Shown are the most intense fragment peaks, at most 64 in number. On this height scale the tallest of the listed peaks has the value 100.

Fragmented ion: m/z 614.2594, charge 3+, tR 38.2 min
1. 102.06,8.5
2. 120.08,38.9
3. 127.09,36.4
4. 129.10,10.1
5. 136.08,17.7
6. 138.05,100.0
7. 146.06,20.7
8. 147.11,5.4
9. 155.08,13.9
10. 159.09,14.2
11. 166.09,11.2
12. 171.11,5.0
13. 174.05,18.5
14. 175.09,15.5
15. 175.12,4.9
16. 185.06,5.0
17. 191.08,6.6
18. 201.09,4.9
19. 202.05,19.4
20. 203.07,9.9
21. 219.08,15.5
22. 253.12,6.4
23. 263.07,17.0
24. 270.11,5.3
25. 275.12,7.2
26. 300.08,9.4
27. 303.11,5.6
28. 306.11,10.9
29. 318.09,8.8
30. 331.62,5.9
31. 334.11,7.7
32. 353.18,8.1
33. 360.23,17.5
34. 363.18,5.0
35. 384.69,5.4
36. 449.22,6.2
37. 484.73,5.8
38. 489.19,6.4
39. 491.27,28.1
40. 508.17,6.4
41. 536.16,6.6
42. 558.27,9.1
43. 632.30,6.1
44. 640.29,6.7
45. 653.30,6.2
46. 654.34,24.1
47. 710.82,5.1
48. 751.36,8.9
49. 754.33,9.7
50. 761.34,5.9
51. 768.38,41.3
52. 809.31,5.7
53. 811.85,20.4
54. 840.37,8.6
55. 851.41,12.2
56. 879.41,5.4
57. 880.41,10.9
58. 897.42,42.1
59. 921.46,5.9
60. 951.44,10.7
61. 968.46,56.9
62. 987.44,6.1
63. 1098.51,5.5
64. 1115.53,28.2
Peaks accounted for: 147.11: y(1)+ | 360.23: y(3)+ | 491.27: y(4)+ | 654.34: y(5)+ | 768.38: y(6)+ | 384.69: y(6)++ | 897.42: y(7)+ | 449.22: y(7)++ | 968.46: y(8)+ | 484.73: y(8)++ | 1115.53: y(9)+ | 558.27: y(9)++ | 653.30: y(10)++ | 710.82: y(11)++ | 754.33: y(12)++ | 811.85: y(13)++ | 219.08: b(2)+ | 334.11: b(3)+ | 536.16: b(5)+ | 129.10: y(1)-H2O+ | 751.36: y(6)-NH3+ | 879.41: y(7)-H2O+ | 951.44: y(8)-NH3+ | 1098.51: y(9)-NH3+ | 155.08: b(2)-CH4SO+ | 270.11: b(3)-CH4SO+ | 809.31: b(7)-CH4SO+ | 306.11: a(3)+ | 508.17: a(5)+ | 185.06: internal-DS-H2O | 201.09: internal-AE | 203.07: internal-DS | 263.07: internal-M(+15.99)D | 300.08: internal-DSD-H2O | 318.09: internal-DSD | 102.06: Imm-E | 120.08: Imm-F | 136.08: Imm-Y | 159.09: Imm-W
Candidates:
  AM(+15.99)DSDW(+3.99)FAENYMGRK, probability 90%
Mods: oxidation on M2 and oxidation to kynurenine on W6
Formula: C78H113N21O27S2
Monoisotopic mass: 1839.7556 Da
Share of listed intensity explained: 62%
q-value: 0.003
Protein: Trifunctional enzyme subunit beta, mitochondrial (HADHB, P55084)
Location: 392-406
Protein's organism: Homo sapiens
Order not shown by the fragments: A1-M2, G13-R14

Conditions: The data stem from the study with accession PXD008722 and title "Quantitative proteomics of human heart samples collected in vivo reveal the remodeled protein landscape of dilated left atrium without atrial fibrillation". Sampled organism(s): Homo sapiens. Sample details: material: right atrium biopsy; clinical group: mitral valve regurgitation; fraction: 9. The peptides result from digestion with trypsin. Instrument used: Q Exactive. Fragmentation used: HCD.